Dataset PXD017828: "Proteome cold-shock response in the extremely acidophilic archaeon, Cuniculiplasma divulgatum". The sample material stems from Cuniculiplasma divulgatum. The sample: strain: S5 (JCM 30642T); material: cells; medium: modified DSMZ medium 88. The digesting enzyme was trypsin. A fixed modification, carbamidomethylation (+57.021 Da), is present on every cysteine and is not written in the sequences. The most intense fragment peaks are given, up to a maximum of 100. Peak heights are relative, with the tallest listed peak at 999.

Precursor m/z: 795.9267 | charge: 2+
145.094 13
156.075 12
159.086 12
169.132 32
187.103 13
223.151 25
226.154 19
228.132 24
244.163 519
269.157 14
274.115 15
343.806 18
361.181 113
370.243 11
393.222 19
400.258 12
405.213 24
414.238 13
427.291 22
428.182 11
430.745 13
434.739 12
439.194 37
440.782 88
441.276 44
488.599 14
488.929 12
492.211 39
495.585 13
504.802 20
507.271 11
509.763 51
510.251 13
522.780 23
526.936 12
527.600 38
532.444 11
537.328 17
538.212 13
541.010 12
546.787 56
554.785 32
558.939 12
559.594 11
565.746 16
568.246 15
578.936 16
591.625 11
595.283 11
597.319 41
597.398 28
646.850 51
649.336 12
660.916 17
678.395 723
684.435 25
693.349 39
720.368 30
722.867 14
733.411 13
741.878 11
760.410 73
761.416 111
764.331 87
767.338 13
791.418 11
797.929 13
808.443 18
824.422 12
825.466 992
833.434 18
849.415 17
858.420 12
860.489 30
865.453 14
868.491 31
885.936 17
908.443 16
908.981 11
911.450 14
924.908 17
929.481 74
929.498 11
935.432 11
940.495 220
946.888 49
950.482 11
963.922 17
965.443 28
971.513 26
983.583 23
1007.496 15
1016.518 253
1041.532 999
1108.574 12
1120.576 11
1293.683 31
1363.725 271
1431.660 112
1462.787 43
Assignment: AGVAAIHIEDQELPK (confident)
Chemical formula: C70H115N19O23
Bonds covered: 9 of 14
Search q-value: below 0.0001
Residues whose order the peaks leave open: A5-I6, E9-L13
Ions assigned:
ion	m/z
y2	244.163
y7	858.420
y8	971.513
y9	1108.574
y9++	554.785
y11++	646.850
y12	1363.725
y13	1462.787
y14++	760.410
b3	228.132
b14++	722.867
y2-H2O	226.154
y5-NH3	597.319